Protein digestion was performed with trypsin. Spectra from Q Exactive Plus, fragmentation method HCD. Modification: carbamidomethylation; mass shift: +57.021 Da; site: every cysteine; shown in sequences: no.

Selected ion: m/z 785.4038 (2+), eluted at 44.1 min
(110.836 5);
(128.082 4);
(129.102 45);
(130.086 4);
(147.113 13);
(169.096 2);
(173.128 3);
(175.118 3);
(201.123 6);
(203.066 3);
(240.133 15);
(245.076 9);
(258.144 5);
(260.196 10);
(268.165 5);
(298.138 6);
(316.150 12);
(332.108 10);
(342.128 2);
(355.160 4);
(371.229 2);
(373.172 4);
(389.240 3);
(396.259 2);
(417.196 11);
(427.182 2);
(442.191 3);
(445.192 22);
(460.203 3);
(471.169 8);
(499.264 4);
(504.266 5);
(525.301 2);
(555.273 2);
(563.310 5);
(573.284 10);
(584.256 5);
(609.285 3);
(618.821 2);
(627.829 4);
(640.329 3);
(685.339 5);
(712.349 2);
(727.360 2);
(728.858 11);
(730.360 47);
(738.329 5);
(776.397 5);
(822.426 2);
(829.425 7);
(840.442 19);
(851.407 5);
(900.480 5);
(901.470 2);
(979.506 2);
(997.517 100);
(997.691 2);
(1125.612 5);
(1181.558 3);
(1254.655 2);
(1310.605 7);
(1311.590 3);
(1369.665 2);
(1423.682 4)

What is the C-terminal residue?
That is lysine (K).

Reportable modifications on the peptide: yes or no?
No, nothing to report.

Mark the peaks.
147.113  y1 +K
260.196  y2 +I
389.240  y3 +E
504.266  y4 +D
730.360  y6 +PE
829.425  y7 +V
997.517  y9 +PA
499.264  y9^2
1125.612  y10 +K
563.310  y10^2
1254.655  y11 +E
627.829  y11^2
1369.665  y12 +D
685.339  y12^2
728.858  y13^2 +S
201.123  b2 +IS
316.150  b3 +D
445.192  b4 +E
573.284  b5 +K
840.442  b8 +PAV
1181.558  b11 +PED
1310.605  b12 +E
1423.682  b13 +I
712.349  b13^2
129.102  y1-H2O
130.086  y1-NH3
371.229  y3-H2O
979.506  y9-H2O
618.821  y11-H2O^2
298.138  b3-H2O
427.182  b4-H2O
555.273  b5-H2O
822.426  b8-H2O
173.128  a2
417.196  a4
776.397  precursor-H2O^2
169.096  int PA
203.066  int SD
240.133  int EK-H2O
245.076  int DE
258.144  int EK
268.165  int PAV
332.108  int SDE
342.128  int PED
355.160  int DEK-H2O
373.172  int DEK
396.259  int KPAV
460.203  int SDEK
471.169  int PEDE
584.256  int PEDEI
609.285  int PAVPED

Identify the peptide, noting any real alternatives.
ISDEKPAVPEDEIK, 99%

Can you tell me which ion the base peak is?
At m/z 997.517: y9, corresponding to the last 9 residues (PAVPEDEIK), charge 1+.